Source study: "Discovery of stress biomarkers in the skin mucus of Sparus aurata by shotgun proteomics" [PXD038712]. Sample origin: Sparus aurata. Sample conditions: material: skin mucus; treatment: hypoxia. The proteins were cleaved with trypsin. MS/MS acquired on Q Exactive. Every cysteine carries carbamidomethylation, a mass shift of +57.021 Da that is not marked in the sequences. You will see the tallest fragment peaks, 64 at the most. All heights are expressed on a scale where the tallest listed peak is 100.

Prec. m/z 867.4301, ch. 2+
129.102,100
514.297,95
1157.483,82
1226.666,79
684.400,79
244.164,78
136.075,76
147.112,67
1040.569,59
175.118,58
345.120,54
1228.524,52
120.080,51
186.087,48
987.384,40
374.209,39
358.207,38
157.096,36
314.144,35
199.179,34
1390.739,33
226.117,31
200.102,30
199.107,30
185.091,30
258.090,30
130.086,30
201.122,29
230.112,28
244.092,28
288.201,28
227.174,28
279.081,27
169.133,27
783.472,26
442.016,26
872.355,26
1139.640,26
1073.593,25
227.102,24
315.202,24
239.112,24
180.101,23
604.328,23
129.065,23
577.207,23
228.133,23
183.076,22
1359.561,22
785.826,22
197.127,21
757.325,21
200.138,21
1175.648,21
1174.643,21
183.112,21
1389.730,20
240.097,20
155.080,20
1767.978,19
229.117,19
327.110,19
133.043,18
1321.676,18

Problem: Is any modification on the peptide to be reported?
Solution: No modification to report.

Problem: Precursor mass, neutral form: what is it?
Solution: It comes to 1732.846 Da, via (m/z − 1.00728) × 2.

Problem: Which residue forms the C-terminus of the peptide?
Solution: Arginine (R)

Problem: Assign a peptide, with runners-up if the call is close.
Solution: CPSYSVEQVGIPELR
Estimated confidence: 0.99

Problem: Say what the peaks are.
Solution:
- 175.12: y1
- 288.20: y2
- 514.30: y4
- 684.40: y6
- 783.47: y7
- 1040.57: y9
- 1139.64: y10
- 1226.67: y11
- 1389.73: y12
- 258.09: b2
- 345.12: b3
- 327.11: b3-H2O
- 577.21: b5-H2O
- 133.04: a1
- 136.08: imm(Y)
- 1390.74: y12 iso1

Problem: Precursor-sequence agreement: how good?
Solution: The m/z calculates to 867.4300, so the error is +0.1 ppm.